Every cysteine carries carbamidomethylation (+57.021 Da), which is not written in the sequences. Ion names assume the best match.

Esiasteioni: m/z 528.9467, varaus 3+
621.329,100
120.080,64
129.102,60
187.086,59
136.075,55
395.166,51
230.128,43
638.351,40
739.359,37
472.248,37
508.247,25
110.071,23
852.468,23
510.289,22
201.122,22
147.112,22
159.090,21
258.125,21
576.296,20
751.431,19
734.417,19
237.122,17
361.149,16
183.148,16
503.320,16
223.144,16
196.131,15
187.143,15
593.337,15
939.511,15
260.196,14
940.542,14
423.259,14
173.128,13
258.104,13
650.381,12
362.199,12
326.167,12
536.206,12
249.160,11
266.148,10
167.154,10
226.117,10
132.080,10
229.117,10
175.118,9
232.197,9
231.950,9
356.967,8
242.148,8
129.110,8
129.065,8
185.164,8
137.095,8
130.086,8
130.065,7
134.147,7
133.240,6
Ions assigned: 129.102 is y1-18; 136.075 is immonium Y; 230.128 is a2; 638.351 is y5; 510.289 is y4; 147.112 is y1; 159.090 is immonium W; 258.125 is b2; 751.431 is y6; 361.149 is WSS internal; 939.511 is y8; 260.196 is y2; 423.259 is y3; 130.086 is y1-17
Top candidate: AWSSTLSTLQSYIK, 99%
Modifications: none
Chemical formula: C72H113N17O23
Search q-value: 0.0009
Order not shown by the fragments: A1-W2, S3-L6, S7-T8

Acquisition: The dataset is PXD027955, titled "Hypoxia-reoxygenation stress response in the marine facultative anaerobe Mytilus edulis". Organism(s): Mytilus edulis. Sample details: material: digestive gland mitochondria; extract: phosphoprotein enrichment; treatment: normoxic control. Proteolytic enzyme: trypsin. Measured on Q Exactive.